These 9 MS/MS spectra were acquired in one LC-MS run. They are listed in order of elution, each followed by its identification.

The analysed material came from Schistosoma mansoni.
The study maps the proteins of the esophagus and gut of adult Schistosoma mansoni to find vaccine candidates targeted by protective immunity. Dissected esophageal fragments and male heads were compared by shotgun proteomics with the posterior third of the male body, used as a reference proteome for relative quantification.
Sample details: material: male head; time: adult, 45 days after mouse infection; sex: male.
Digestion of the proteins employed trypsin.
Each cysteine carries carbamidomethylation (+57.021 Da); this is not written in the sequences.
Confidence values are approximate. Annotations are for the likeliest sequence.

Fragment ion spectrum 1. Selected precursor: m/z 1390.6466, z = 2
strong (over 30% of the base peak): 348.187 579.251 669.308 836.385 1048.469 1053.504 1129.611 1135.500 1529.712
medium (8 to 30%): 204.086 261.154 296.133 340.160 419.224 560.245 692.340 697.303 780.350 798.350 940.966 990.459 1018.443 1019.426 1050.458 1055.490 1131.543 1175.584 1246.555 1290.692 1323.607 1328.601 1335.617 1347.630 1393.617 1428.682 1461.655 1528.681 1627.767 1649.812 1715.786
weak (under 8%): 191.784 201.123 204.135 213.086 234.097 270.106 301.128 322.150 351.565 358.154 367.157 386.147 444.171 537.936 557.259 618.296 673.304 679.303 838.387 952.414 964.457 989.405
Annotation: {"201.123": "TV internal", "204.135": "y2", "213.086": "PD internal", "261.154": "y3", "270.106": "PDG internal", "296.133": "GHT internal", "301.128": "HY internal", "322.150": "b3-H2O", "340.160": "b3", "348.187": "y4", "419.224": "y5", "560.245": "b5", "579.251": "y6", "669.308": "a6", "692.340": "y7", "697.303": "b6", "780.350": "b7-H2O", "798.350": "b7", "836.385": "y9", "1018.443": "b9", "1048.469": "y11", "1135.500": "y12", "1328.601": "b12-H2O", "1335.617": "y14", "1529.712": "b14-NH3", "1627.767": "b15-H2O", "1715.786": "b16-NH3"}
Top hit: TTHYGHTGYLNTVTVSPDGSLCASGGK [firm, 99%]
Intensity explained: 64%
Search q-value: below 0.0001
Precursor neutral mass: 2779.279 Da

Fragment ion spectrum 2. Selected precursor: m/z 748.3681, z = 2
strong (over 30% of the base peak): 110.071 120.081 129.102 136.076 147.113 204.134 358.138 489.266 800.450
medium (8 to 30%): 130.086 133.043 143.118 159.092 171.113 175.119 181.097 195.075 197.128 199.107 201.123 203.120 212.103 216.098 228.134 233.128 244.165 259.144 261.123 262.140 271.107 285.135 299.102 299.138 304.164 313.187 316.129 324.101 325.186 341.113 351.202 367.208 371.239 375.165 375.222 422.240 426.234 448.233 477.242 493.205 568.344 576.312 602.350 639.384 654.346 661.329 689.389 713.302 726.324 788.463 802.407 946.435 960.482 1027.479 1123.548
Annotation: {"110.071": "Imm-H", "120.081": "Imm-F", "129.102": "a2", "130.086": "y1-NH3", "147.113": "y1", "204.134": "y2", "304.164": "b3", "351.202": "y3", "422.240": "y4", "946.435": "b9"}
Top hit: GVFFHTDAAQAFGK [good, 90%]
Intensity explained: 27%
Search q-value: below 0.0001
Precursor neutral mass: 1494.722 Da
Looks chimeric with: NPYYCPTINLDK (2+), giving b2 212.103, y2 262.140, b3 375.165, y3 375.222, y4 489.266, y5 602.350, y7 800.450, y8 960.482, y9 1123.548

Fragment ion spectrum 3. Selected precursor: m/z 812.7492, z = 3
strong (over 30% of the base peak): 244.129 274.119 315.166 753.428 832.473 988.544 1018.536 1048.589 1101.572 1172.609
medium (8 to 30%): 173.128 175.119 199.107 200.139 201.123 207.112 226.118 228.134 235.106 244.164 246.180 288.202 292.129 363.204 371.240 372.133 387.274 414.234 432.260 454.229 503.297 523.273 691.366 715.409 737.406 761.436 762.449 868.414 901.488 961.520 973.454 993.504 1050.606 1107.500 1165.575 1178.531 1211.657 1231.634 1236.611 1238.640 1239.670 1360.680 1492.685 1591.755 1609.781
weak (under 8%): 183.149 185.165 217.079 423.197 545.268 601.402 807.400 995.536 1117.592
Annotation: {"226.118": "b3-H2O", "244.129": "b3", "246.180": "y2", "414.234": "b8^2", "432.260": "y3", "454.229": "b5-NH3", "503.297": "y4", "868.414": "b16^2", "1238.640": "y11", "1591.755": "y14-H2O", "1609.781": "y14"}
Top hit: SGVINLDKPCNPSSHEVVAWVK [good, 90%]
Intensity explained: 15%
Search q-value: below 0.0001
Precursor neutral mass: 2435.226 Da

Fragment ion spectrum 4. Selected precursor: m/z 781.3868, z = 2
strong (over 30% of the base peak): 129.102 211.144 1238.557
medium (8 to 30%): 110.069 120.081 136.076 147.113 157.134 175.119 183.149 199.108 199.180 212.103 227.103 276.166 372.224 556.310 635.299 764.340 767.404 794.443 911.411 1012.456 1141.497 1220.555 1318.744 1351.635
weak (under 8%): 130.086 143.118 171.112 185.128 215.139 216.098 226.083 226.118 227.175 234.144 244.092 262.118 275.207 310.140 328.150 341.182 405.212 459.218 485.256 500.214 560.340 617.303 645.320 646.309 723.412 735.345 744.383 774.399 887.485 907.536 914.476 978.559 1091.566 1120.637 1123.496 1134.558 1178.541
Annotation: {"120.081": "Imm-F", "175.119": "y1", "183.149": "a2", "199.108": "PE-CO internal", "211.144": "b2", "227.103": "PE internal", "276.166": "y2", "310.140": "PET-H2O internal", "328.150": "PET internal", "405.212": "y3", "635.299": "y5", "764.340": "y6", "911.411": "y7", "1012.456": "y8", "1123.496": "y9-H2O", "1141.497": "y9", "1238.557": "y10", "1351.635": "y11"}
Top hit: LPLPETFETEETR [firm, 99%]
Intensity explained: 50%
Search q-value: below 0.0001
Precursor neutral mass: 1560.759 Da

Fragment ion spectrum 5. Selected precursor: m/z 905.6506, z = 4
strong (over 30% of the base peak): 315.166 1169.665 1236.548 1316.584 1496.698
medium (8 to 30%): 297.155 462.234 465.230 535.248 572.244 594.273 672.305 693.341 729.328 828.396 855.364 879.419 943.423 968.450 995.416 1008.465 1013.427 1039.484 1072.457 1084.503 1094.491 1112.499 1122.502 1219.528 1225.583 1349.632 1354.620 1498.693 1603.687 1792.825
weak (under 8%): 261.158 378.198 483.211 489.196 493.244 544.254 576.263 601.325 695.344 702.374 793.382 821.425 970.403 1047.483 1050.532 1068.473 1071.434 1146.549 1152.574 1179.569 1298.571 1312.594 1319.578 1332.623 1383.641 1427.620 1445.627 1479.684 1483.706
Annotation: {"489.196": "PFED internal", "535.248": "y5", "544.254": "a5", "572.244": "b5", "672.305": "y6", "729.328": "y7", "828.396": "y8", "943.423": "y9", "995.416": "b10-H2O", "1013.427": "b10", "1072.457": "y10", "1084.503": "a11", "1094.491": "b11-H2O", "1112.499": "b11", "1219.528": "y11", "1225.583": "b12", "1298.571": "y12-H2O", "1316.584": "y12", "1354.620": "b13", "1427.620": "y13-H2O", "1445.627": "y13", "1603.687": "y15"}
Top hit: FASEHPGGETVLEQQAGDYGTEPFEDVGHSSDAR [good, 90%]
Intensity explained: 44%
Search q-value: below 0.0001
Precursor neutral mass: 3618.573 Da

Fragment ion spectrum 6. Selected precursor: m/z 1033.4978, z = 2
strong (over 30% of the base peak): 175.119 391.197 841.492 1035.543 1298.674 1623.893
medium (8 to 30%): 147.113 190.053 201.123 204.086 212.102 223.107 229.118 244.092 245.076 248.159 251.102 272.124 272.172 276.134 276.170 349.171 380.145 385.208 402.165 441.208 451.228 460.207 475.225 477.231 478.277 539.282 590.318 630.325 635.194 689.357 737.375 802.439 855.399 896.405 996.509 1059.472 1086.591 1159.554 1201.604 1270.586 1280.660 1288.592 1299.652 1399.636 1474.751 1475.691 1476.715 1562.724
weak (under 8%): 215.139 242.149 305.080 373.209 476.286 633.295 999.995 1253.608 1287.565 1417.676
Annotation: {"147.113": "y1", "248.159": "y2", "276.170": "b2", "391.197": "b3", "539.282": "y4", "896.405": "y7", "1059.472": "y8", "1287.565": "y10", "1562.724": "y12"}
Top hit: FKDIFQEVYNQDYQTK [good, 90%]
Intensity explained: 13%
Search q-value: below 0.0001
Precursor neutral mass: 2064.981 Da

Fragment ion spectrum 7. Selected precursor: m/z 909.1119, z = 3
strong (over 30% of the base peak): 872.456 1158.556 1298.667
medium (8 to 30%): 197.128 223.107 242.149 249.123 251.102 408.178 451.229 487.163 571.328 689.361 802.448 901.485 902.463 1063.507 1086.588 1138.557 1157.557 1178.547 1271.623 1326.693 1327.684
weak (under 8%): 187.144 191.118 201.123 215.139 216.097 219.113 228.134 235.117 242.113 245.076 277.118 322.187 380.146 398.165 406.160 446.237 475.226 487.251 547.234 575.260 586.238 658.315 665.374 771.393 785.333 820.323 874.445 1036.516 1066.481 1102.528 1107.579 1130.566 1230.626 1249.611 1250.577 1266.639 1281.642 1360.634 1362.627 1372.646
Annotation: {"322.187": "b5^2", "902.463": "b7", "1130.566": "b9", "1138.557": "y10", "1178.547": "y20^2", "1360.634": "b11"}
Top hit: KLQICCVVEDDKVGTDFLEESIK [good, 90%]
Intensity explained: 8%
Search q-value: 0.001
Precursor neutral mass: 2724.314 Da

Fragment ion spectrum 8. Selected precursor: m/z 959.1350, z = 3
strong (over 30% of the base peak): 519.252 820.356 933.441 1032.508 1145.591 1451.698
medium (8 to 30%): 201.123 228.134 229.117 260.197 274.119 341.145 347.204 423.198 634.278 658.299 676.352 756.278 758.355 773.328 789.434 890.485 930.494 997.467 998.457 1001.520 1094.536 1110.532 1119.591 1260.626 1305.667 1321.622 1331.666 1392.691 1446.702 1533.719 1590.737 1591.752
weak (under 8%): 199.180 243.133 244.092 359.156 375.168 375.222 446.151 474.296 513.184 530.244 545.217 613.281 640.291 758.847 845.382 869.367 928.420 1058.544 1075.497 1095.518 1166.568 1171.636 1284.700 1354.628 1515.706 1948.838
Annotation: {"260.197": "y2", "375.222": "y3", "474.296": "y4", "676.352": "y6", "789.434": "y7", "890.485": "y8", "1001.520": "y9-NH3", "1110.532": "y20-NH3^2", "1119.591": "y10", "1305.667": "y11", "1392.691": "y12"}
Top hit: LKPNEGNGADLPNYSWTQTLSDVDIK [good, 90%]
Intensity explained: 15%
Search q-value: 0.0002
Precursor neutral mass: 2874.383 Da

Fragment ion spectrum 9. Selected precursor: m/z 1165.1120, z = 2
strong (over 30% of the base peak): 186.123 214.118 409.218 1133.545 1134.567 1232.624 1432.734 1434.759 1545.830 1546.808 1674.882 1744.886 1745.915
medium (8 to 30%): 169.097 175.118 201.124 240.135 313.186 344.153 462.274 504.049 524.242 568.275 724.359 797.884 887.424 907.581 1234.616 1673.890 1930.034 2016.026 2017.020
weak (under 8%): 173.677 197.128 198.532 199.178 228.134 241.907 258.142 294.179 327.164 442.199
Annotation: {"175.118": "y1", "186.123": "a2", "201.124": "LS internal", "214.118": "b2", "313.186": "b3", "409.218": "y3", "524.242": "y4", "568.275": "b7-NH3", "724.359": "y6", "887.424": "y7", "1133.545": "y9", "1232.624": "y10", "1432.734": "y12", "1545.830": "y13", "1673.890": "y15", "1674.882": "b18-H2O", "2017.020": "y20"}
Top hit: NVVSGGAAGALSLVFVYSLDYAR [firm, 99%]
Intensity explained: 62%
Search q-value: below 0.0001
Precursor neutral mass: 2328.209 Da